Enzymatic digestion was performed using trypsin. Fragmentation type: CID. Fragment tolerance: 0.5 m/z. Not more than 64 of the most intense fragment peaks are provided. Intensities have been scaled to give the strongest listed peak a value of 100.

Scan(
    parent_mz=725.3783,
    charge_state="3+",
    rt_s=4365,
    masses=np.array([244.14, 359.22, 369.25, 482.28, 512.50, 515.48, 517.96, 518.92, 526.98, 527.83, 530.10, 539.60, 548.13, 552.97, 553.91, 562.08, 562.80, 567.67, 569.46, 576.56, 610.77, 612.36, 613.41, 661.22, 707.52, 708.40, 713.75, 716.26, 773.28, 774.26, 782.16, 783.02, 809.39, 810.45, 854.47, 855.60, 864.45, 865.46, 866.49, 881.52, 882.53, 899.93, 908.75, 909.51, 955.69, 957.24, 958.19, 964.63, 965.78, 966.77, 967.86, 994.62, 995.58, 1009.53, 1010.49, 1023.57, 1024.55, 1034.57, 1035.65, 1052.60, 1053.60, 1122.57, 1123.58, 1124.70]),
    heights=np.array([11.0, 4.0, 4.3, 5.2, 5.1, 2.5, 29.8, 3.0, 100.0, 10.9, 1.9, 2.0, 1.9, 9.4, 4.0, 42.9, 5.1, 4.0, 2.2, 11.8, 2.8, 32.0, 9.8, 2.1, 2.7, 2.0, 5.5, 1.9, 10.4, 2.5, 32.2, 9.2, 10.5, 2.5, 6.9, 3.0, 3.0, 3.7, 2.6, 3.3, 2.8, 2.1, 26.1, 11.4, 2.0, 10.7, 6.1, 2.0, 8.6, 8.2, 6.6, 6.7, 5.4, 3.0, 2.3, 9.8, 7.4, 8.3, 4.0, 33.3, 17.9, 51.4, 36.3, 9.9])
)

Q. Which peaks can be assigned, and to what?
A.
244.14	y2
359.22	y3
612.36	y6
854.47	y8
1052.60	y10
526.98	y10++
576.56	y11++
1122.57	b9
562.08	b9++
782.16	b13++
908.75	b16++
965.78	b17++
707.52	y7-H2O
1034.57	y10-H2O
517.96	y10-H2O++
552.97	b9-H2O++
957.24	b17-H2O++
1023.57	b8 or y18++
613.41	y6 13C
855.60	y8 13C
1035.65	y10-H2O 13C
1053.60	y10 13C
1123.58	b9 13C

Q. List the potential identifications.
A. KIPM[Oxidation]FNFEVPTELPGVDPK (confident, 99%)